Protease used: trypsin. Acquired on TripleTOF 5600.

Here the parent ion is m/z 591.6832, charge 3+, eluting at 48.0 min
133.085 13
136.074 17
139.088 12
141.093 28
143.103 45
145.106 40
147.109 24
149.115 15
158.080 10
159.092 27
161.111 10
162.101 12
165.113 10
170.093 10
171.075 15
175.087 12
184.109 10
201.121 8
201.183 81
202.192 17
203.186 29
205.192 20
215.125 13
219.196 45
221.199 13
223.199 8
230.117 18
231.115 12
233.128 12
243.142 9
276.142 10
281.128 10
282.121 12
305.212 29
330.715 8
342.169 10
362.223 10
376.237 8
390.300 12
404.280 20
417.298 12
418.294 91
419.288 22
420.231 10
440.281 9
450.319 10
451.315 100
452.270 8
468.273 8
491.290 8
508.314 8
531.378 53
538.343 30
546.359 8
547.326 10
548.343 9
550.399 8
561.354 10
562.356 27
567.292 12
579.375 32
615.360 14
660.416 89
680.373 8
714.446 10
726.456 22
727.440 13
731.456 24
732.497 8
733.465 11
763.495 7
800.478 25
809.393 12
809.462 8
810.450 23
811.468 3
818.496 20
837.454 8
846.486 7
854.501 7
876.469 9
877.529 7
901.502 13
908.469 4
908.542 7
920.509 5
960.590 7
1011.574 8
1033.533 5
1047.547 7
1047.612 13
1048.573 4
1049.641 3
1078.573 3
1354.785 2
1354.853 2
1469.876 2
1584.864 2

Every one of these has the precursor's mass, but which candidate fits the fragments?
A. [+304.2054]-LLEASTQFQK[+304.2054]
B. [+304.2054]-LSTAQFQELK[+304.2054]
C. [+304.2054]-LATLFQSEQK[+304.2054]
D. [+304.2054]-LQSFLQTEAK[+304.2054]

Candidate A. Matches (b and y ions) = 9 for A, 2 for B, 3 for C and 3 for D.

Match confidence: firm
Peak labels:
305.212 → intact tag
390.300 → a1
418.294 → b1
451.315 → y1
531.378 → b2
562.356 → y2-NH3
579.375 → y2
660.416 → b3
731.456 → b4
800.478 → b5-H2O
818.496 → b5
854.501 → y4
1047.612 → b7